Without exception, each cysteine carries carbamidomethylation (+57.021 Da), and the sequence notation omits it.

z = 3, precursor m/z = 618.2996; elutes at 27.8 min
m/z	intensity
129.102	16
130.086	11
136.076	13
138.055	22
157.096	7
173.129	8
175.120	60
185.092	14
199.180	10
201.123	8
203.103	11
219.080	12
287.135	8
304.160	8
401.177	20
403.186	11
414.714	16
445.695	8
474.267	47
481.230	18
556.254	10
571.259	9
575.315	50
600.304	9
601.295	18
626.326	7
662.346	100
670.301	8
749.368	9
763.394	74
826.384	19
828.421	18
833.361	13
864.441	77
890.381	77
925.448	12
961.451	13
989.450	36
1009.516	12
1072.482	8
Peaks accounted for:
y6+	662.35
b9+	890.38
y8+	864.44
y7+	763.39
y1+	175.12
y5+	575.32
y4+	474.27
b10+	989.45
b9-CH4SO+	826.38
int(GV-CO)	129.10
int(TT-H2O)	185.09
b8+	833.36
a10+	961.45
Imm-Y	136.08
b10-CH4SO+	925.45
b2+	219.08
int(TT)	203.10
b5+	556.25
b7+	670.30
y2+	304.16
int(TV-CO)	173.13
int(TV)	201.12
b11-H2O+	1072.48
y2-NH3+	287.14
b9++	445.70
int(GV)	157.10
Suggested sequence: AM(+15.99)TVHGGYGVTTSTGLER (99%)
Precursor error: -0.8 ppm
Explained intensity: 79%
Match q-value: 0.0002
Neutral mass: 1851.877 Da

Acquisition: Recorded for this sample: organism: Metallosphaera javensis and Candidatus Micrarchaeota ARM-1; material: whole cells; treatment: co-culture with symbiont ARM-1. Cleavage enzyme: trypsin. The peptide ions were fragmented by HCD; the mass spectrometer was Orbitrap Exploris 480.